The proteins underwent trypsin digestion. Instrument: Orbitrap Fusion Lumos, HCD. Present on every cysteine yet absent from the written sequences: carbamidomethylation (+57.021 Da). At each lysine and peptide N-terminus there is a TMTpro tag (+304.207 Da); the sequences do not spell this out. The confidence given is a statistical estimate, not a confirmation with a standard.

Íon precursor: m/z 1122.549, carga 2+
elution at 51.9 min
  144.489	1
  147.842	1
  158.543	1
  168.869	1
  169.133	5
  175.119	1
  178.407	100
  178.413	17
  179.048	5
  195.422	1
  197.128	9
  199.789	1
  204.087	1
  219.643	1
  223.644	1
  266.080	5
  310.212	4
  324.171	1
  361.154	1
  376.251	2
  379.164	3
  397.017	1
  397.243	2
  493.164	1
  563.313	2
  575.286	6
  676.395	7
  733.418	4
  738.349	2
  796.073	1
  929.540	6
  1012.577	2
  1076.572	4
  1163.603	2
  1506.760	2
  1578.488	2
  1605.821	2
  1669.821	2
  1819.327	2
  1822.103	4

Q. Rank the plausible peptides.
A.
1. SNGLGPVM(ox)SGNTAYPVISC | 0.99

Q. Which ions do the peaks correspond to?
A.
* 676.40 = b4
* 929.54 = b7
* 575.29 = y5
* 266.08 = y2
* 179.05 = y1
* 1076.57 = b8
* 310.21 = internal-PVI
* 733.42 = b5
* 379.16 = y3
* 1012.58 = b8-CH4SO
* 563.31 = b3
* 1506.76 = b13
* 1163.60 = b9
* 1605.82 = b14-CH4SO
* 738.35 = y6
* 1669.82 = b14
* 397.24 = internal-PVIS
* 361.15 = y3-H2O

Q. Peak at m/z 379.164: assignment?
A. The peak at m/z 379.164 is y3: the last 3 residues (ISC), charge 1+.

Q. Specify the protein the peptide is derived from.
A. Bifunctional phosphoribosylaminoimidazole carboxylase/phosphoribosylaminoimidazole succinocarboxamide synthetase (PAICS, P22234), residues 332 to 350.